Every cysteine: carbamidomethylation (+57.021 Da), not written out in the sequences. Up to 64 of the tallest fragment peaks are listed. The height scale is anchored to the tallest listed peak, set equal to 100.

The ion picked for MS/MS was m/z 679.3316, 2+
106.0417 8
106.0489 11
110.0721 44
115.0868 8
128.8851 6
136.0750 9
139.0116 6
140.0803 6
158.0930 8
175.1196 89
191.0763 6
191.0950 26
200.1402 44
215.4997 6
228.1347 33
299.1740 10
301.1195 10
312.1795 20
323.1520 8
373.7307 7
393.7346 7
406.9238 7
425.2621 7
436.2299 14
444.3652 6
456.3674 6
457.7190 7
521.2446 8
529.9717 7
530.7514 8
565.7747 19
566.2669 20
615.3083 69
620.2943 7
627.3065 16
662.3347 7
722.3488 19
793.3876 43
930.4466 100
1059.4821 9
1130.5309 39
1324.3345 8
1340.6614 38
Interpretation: NLAEHACHLHR
Confidence: almost certain
Runners-up: nothing close
Modified residues: only the fixed ones | Calculated monoisotopic mass: 1356.6469 Da | Mass error: +1.3 ppm | Matched intensity: 59% | Backbone bonds with an ion: 8 of 10 | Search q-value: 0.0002 | Source protein: N-acetyltransferase domain-containing protein (SRIMR7_00400, A0ABY3YRV8) | Location: 24-34
Peaks accounted for:
110.0721,imm. H
158.0930,y1-17
175.1196,y1
200.1402,a2
228.1347,b2
299.1740,b3
312.1795,y2
425.2621,y3
521.2446,y8-18^2+
565.7747,y9^2+
722.3488,y5
793.3876,y6
930.4466,y7
1059.4821,y8
1130.5309,y9

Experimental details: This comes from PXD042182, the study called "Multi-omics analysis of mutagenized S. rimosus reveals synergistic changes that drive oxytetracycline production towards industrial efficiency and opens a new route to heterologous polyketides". Sample species: Streptomyces rimosus subsp. rimosus. The enzyme used for digestion was trypsin. MS instrument: Q Exactive HF. These are deconvoluted peaks, so an ion of higher charge, the precursor included, can appear at its 1+ m/z.